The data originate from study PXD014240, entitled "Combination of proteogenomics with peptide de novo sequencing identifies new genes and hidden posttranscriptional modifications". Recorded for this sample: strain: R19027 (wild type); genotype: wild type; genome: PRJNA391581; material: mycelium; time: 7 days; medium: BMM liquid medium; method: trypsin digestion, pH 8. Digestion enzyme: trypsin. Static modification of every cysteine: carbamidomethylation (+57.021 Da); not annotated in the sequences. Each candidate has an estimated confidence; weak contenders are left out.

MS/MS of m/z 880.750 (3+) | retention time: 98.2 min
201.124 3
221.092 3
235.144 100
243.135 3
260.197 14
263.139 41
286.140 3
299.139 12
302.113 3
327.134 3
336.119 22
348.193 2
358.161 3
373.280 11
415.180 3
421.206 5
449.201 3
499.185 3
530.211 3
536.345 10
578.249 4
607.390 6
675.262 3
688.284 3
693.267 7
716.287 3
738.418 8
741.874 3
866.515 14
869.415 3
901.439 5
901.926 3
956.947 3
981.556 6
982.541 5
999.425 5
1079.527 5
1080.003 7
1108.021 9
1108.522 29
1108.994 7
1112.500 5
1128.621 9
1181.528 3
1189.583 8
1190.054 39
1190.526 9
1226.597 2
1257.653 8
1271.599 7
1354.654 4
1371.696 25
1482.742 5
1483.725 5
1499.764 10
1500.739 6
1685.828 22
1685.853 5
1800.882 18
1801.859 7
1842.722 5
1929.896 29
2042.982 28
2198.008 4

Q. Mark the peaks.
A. 221.092 [internal-YG], 235.144 [a2], 243.135 [internal-LE], 260.197 [y2], 263.139 [b2], 286.140 [internal-GDL], 299.139 [internal-YY-CO], 302.113 [internal-DW], 327.134 [internal-YY], 336.119 [internal-YGD], 348.193 [internal-AYL], 358.161 [internal-DLE], 373.280 [y3], 415.180 [internal-GDLE], 449.201 [internal-YGDL], 499.185 [internal-YYGD], 536.345 [y4], 607.390 [y5], 738.418 [y6], 741.874 [y12-NH3++], 866.515 [y7], 956.947 [y15-NH3++], 981.556 [y8], 1079.527 [y17++], 1108.021 [y18++], 1128.621 [y9], 1257.653 [y10], 1354.654 [y11-NH3], 1371.696 [y11], 1482.742 [y12-NH3], 1499.764 [y12], 1685.828 [y13], 1800.882 [y14], 1929.896 [y15], 2042.982 [y16], 2198.008 [y18-NH3]

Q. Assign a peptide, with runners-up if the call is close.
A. VYYGDLEDWQNEFDKMAYLIK (0.99)

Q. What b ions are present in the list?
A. b2.

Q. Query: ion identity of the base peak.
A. It is a2 at m/z 235.144: the first 2 residues (VY), charge 1+, minus CO.

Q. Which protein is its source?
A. Polyketide synthase (SMACR_03130, A0A8S9A1B2), residues 1434 to 1454 (not unique: other genes encoding it, 1).